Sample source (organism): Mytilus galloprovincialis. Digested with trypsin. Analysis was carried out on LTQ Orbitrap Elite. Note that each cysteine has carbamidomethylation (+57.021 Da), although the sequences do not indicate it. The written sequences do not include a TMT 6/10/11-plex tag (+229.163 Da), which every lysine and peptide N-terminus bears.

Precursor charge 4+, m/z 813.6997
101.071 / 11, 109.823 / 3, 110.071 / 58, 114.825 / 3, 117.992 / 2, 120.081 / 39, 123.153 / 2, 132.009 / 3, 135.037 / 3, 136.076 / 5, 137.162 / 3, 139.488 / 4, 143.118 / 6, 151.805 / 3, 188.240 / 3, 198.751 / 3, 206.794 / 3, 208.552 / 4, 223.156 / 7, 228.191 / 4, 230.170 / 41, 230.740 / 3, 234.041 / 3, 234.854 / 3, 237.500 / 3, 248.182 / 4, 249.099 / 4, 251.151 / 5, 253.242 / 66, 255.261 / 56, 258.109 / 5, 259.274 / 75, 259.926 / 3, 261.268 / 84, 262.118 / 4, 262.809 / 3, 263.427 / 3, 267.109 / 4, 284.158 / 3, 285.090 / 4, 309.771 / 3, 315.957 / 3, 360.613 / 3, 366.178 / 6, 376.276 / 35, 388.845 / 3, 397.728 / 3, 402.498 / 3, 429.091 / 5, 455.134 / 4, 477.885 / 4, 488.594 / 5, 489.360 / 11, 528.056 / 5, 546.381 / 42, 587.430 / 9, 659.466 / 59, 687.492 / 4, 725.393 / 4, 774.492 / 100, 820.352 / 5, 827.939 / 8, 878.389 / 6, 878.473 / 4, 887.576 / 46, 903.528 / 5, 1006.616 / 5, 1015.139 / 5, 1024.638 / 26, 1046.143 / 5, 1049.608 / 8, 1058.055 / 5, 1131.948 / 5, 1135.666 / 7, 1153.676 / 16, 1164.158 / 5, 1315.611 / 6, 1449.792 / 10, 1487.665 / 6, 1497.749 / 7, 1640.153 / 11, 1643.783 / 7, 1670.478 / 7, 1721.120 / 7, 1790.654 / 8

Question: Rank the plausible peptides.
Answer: KNNFSQTGNFGFGIQEHIDLGIK
Confidence: 99%

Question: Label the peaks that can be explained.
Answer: 774.492: y5+; 659.466: y4+; 110.071: imm(H); 887.576: y6+; 546.381: y3+; 230.170: cleaved tag; 120.081: imm(F); 376.276: y1+; 1024.638: y7+; 1153.676: y8+; 489.360: y2+; 101.071: imm(Q); 1449.792: b9+; 587.430: b1+; 1049.608: b5+; 1135.666: y8-H2O+; 223.156: HI-CO internal; 366.178: HID internal; 258.109: QE internal; 1006.616: y7-H2O+; 251.151: HI internal; 267.109: EH internal; 725.393: b9++; 249.099: EH-H2O internal; 262.118: NF internal